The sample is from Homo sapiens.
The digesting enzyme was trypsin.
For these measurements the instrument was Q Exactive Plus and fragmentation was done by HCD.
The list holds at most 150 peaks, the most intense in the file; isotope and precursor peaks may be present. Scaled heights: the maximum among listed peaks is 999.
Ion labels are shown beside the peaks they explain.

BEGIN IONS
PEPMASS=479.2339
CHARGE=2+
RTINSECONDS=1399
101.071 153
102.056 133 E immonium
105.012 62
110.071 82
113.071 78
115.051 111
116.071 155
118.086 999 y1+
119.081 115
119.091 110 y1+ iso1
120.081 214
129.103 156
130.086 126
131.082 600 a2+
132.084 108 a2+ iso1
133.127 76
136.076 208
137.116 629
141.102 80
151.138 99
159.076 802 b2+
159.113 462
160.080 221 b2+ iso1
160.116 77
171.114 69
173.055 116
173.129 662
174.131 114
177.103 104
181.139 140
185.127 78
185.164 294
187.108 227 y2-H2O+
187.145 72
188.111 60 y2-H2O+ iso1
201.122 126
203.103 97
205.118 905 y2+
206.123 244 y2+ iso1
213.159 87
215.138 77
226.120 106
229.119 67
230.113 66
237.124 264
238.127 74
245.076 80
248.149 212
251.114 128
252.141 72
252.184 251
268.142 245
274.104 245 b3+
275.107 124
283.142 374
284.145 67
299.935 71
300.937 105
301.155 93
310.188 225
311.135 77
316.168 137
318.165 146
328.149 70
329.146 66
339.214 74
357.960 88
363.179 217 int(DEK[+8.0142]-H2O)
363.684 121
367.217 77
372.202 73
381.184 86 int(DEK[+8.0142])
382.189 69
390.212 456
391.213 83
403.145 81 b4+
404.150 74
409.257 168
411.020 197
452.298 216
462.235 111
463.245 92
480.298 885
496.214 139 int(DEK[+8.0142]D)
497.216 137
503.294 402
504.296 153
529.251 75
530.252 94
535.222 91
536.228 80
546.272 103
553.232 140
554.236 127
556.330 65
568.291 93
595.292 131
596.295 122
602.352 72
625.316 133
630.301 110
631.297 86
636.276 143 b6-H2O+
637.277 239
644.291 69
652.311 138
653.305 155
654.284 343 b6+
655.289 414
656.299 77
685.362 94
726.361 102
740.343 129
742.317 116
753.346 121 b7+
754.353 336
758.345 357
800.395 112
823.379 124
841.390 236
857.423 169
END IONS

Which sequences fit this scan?
TGDEK[+8.0142]DVSV - confident

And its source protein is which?
Hsp90 co-chaperone Cdc37 (CDC37, Q16543), residues 370 to 378.